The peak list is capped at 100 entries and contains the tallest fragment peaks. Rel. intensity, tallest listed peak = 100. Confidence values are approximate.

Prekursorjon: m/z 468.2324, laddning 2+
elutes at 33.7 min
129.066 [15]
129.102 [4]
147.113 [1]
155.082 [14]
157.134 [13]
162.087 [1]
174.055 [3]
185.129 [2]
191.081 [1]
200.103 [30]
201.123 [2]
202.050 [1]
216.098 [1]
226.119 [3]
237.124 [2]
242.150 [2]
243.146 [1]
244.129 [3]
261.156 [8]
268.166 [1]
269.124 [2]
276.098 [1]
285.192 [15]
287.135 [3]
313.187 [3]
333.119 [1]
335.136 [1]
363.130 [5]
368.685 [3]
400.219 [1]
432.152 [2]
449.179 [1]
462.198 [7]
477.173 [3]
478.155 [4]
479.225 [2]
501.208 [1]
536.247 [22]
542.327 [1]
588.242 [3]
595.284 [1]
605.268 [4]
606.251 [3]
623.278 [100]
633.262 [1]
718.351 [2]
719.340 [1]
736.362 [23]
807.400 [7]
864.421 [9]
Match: AGAISGW[+31.9898]NK, good
Formula: C40H62N12O14
Monoisotopic mass: 934.4508 Da
Share of listed intensity explained: 86%
Cleavages seen: 8 of 8
Observed mass: 934.450 Da
Interpreted peaks:
b2 129.07
y1-18 129.10
y1 147.11
AI-28 internal 157.13
AI internal 185.13
b3 200.10
IS internal 201.12
GAI internal 242.15
y2-18 243.15
y2-17 244.13
y2 261.16
GW[+31.9898] internal 276.10
a4 285.19
b4 313.19
W[+31.9898]N internal 333.12
SGW[+31.9898] internal 363.13
y6^2 368.69
b5 400.22
y3-17 462.20
SGW[+31.9898]N internal 477.17
y3 479.23
y4 536.25
y5-18 605.27
y5-17 606.25
y5 623.28
y6-18 718.35
y6-17 719.34
y6 736.36
y7 807.40
y8 864.42

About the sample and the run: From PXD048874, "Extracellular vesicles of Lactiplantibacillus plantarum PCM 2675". Proteins carried in extracellular vesicles of the probiotic Lactiplantibacillus plantarum PCM 2675 were identified by shotgun proteomics. Vesicles were isolated from cells grown on MRS agar, and two biological replicates were analysed; there is no comparison group in this dataset. The sample: organism: Lactiplantibacillus plantarum; strain: PCM 2675; material: extracellular vesicles; medium: MRS agar. Digest: trypsin. Instrument used: Q Exactive HF.